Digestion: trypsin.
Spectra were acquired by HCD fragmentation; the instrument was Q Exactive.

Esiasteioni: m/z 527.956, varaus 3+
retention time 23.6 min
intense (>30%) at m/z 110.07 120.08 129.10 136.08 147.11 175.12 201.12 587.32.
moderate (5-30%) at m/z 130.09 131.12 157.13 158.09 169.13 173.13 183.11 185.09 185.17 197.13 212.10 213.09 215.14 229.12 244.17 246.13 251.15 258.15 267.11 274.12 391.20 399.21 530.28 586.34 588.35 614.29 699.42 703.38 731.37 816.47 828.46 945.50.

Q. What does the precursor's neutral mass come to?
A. (m/z − 1.00728) × 3 = 1580.846 Da.

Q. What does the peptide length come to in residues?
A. 13 residues.

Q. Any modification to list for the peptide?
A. Yes. Modification entry: carbamidomethylation on C2.

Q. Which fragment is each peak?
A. 110.07 is H immonium, 158.09 is y1-17, 175.12 is y1, 246.13 is a2, 274.12 is b2, 391.20 is y3, 587.32 is y5, 816.47 is y7, 945.50 is y8

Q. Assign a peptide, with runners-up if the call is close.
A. LC[Carbamidomethyl]ILHEKTPVSER [0.99]

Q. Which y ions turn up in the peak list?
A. y1, y3, y5, y7 and y8.

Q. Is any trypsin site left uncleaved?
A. 1, on the C-terminal side of K7.

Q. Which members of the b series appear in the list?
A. b2.